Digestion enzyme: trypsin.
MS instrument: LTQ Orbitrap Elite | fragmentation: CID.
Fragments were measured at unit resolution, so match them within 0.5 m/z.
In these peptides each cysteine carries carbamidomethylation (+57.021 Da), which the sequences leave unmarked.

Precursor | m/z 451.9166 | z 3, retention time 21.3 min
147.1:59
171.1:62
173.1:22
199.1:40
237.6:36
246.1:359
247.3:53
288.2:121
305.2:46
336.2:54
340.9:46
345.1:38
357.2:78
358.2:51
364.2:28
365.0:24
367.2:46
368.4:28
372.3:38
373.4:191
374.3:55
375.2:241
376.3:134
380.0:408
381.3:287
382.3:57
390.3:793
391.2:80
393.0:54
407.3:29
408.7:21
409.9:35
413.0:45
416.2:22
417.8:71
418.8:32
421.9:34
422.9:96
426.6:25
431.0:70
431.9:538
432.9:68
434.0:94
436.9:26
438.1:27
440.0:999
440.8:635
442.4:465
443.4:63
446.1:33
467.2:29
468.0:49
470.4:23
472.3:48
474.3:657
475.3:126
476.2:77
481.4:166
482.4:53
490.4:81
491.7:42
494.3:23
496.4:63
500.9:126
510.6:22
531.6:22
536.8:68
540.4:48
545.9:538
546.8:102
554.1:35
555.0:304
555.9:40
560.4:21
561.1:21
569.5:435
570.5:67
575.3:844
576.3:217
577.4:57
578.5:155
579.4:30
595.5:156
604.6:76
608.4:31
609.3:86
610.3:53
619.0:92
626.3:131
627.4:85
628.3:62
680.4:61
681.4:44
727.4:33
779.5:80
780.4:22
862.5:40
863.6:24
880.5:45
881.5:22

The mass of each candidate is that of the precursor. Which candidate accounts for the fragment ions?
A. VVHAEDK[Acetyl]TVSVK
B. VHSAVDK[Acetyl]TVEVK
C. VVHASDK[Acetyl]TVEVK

C, sequence VVHASDK[Acetyl]TVEVK. Matched b and y ion counts: 13 for A, 21 for B and 24 for C.

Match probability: 99%
Assigned peaks:
| m/z | ion |
|---|---|
| 147.1 | y1 +K |
| 246.1 | y2 +V |
| 375.2 | y3 +E |
| 474.3 | y4 +V |
| 575.3 | y5 +T |
| 373.4 | y6++ +K[Acetyl] |
| 578.5 | y10++ |
| 199.1 | b2 +VV |
| 336.2 | b3 +H |
| 407.3 | b4 +A |
| 494.3 | b5 +S |
| 609.3 | b6 +D |
| 779.5 | b7 +K[Acetyl] |
| 390.3 | b7++ |
| 880.5 | b8 +T |
| 490.4 | b9++ +V |
| 555.0 | b10++ +E |
| 500.9 | y9-H2O++ |
| 619.0 | y11-H2O++ |
| 381.3 | b7-H2O++ |
| 431.9 | b8-H2O++ |
| 481.4 | b9-H2O++ |
| 545.9 | b10-H2O++ |
| 595.5 | b11-H2O++ |
| 288.2 | y5++ or b8-H2O+++ |
| 475.3 | y4 isotope |
| 576.3 | y5 isotope |
| 780.4 | b7 isotope |
| 881.5 | b8 isotope |